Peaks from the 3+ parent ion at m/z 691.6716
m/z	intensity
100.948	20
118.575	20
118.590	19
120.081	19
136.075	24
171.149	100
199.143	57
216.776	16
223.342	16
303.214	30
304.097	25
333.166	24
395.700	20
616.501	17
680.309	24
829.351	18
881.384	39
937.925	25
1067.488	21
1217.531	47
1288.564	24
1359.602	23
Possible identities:
1. VVIGMDVAASEFYSADDKR, probability 90%
Modified residues: none | Elemental formula: C90H141N23O31S | Error: +2.2 ppm | Share of listed intensity explained: 66% | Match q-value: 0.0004 | Protein: phosphopyruvate hydratase (AXG93_1783s1050, A0A176VF03) | Protein's organism: Marchantia polymorpha | Order not shown by the fragments: G4-V7, S10-D17, K18-R19
What each peak is: {"171.149": "a2", "199.143": "b2", "1217.531": "y10", "881.384": "y16++", "303.214": "y2", "937.925": "y17++", "680.309": "y12++", "1288.564": "y11", "136.075": "imm(Y)", "1359.602": "y12", "120.081": "imm(F)"}

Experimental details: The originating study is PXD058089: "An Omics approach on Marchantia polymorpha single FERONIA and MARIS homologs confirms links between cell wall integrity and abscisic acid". Source species: Marchantia polymorpha. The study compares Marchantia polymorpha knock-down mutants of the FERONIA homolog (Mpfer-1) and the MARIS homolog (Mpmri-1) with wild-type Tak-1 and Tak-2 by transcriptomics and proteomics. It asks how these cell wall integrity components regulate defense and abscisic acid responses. Recorded for this sample: run type: fraction series; material: thallus with rhizoids; pooled conditions: Tak-1, Tak-2, Mpfer-1, Mpmri-1; extract: strong cation exchange fractionation; fraction: SCX fraction 8. The proteins had been digested by trypsin. MS2 spectra: HCD, acquired on Q Exactive Plus.